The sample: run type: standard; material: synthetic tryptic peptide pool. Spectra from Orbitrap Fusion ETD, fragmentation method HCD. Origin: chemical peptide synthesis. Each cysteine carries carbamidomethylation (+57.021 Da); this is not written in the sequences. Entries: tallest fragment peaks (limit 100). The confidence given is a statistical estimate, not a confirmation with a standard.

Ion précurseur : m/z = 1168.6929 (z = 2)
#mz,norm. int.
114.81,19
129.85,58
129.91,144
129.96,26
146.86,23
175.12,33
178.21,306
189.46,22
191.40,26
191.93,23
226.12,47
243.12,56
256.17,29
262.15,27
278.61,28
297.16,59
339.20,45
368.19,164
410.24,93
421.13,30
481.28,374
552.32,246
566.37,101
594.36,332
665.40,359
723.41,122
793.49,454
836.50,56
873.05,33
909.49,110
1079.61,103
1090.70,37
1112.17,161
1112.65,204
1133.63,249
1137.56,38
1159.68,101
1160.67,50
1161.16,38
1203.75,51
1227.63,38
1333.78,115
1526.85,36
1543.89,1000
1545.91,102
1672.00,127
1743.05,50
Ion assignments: 1543.89 y_14, 793.49 b_8, 481.28 b_5, 665.40 b_7, 594.36 b_6, 1133.63 y_10, 552.32 PQAALA internal, 368.19 PQAA internal, 1112.17 y_21^2, 1672.00 y_15, 1333.78 y_12, 566.37 a_6, 1159.68 precursor-18^2, 410.24 b_4, 297.16 PQA internal, 836.50 y_15^2, 1203.75 b_12, 1743.05 y_16, 226.12 PQ internal, 339.20 b_3, 1090.70 b_11, 1526.85 y_14-17, 175.12 y_1, 256.17 AAL internal, 262.15 y_2
Best hit: IPQAALAKPISIPTNLVSLFSR
Confidence: almost certain
Close rivals: none
Error: +3.6 ppm
Matched intensity: 73%
Backbone bonds with an ion: 12 of 21